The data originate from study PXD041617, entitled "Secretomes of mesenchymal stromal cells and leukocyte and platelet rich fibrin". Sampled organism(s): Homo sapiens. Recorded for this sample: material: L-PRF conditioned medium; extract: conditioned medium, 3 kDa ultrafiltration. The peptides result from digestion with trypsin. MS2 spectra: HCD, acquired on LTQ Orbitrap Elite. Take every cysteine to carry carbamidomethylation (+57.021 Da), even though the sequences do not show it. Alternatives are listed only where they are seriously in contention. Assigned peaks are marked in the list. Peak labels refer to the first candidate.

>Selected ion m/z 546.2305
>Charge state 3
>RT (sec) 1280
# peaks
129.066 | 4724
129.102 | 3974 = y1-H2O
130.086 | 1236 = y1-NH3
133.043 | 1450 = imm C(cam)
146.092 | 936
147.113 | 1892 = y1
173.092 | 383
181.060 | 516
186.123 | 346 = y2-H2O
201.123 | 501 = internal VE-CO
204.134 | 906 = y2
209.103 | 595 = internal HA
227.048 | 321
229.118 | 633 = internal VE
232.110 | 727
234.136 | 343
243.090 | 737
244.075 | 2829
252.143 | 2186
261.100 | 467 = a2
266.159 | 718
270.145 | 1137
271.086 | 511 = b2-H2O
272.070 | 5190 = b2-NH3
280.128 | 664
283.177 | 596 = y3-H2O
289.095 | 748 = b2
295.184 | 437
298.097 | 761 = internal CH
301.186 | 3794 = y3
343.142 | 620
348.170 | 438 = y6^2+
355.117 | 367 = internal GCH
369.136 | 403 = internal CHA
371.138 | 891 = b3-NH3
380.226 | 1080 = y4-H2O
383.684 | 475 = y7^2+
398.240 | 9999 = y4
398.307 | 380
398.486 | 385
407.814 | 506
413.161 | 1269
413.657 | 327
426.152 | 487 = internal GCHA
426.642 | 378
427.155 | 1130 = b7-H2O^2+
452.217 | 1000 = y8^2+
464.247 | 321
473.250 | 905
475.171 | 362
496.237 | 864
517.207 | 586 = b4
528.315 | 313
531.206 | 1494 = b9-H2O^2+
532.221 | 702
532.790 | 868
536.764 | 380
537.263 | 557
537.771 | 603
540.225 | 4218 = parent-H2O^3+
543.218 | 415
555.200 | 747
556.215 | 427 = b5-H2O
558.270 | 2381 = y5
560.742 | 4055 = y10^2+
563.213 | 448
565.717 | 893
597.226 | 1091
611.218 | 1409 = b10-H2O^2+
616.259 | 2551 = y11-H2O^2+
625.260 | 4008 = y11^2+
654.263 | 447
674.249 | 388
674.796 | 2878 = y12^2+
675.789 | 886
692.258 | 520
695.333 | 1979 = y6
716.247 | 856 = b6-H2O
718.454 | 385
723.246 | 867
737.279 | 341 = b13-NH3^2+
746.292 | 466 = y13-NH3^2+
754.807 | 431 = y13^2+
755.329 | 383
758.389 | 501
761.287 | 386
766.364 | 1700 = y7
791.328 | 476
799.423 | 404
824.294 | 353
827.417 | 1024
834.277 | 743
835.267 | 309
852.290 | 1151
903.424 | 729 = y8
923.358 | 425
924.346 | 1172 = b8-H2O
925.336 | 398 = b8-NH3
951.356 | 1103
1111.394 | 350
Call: QCVEGCHAHCPPGK, almost certain
Modified residues: only the fixed ones
Formula: C65H101N23O21S3
Error: -0.5 ppm
Share of listed intensity explained: 64%
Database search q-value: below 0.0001
From protein: von Willebrand factor (VWF, P04275)
Protein positions: 1168-1181
Order not shown by the fragments: G5-C6